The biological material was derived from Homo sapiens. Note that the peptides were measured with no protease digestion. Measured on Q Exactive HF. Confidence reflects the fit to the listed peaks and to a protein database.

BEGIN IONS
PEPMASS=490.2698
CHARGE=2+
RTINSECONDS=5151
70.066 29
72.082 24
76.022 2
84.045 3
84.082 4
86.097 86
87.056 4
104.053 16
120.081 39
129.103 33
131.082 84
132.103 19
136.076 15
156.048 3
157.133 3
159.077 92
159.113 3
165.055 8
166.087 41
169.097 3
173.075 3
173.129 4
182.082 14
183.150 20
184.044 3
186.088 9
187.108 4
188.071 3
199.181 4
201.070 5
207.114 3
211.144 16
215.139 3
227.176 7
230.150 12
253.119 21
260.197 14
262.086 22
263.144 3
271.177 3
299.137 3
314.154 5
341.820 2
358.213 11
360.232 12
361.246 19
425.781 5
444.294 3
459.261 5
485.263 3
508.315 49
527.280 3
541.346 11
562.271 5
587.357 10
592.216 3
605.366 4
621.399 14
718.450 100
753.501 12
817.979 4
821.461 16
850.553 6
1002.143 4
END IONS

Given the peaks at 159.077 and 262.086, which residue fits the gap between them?
The spacing comes out at 103.009. That corresponds to cysteine (C), residue mass 103.009.

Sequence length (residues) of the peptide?
It contains 9 residues.

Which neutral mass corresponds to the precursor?
With 1.00728 as the proton mass, (m/z − 1.00728) × 2 = 978.525 Da.

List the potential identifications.
SACPIFTKI
Posterior probability: 99%

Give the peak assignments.
y6 at 718.45 | b2 at 159.08 | immonium L/I at 86.10 | a2 at 131.08 | y4 at 508.32 | immonium F at 120.08 | immonium P at 70.07 | b3 at 262.09 | int. PI-CO at 183.15 | y1 at 132.10 | y3 at 361.25 | int. PI at 211.14 | y7 at 821.46 | y2 at 260.20 | y5 at 621.40 | int. TK at 230.15 | int. PIF at 358.21 | int. PIFTK at 587.36 | int. PIFT at 459.26 | int. CPI at 314.15 | int. CP at 201.07 | immonium K-NH3 at 84.08 | int. CP-CO at 173.08

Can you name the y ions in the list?
y1, y2, y3, y4, y5, y6 and y7.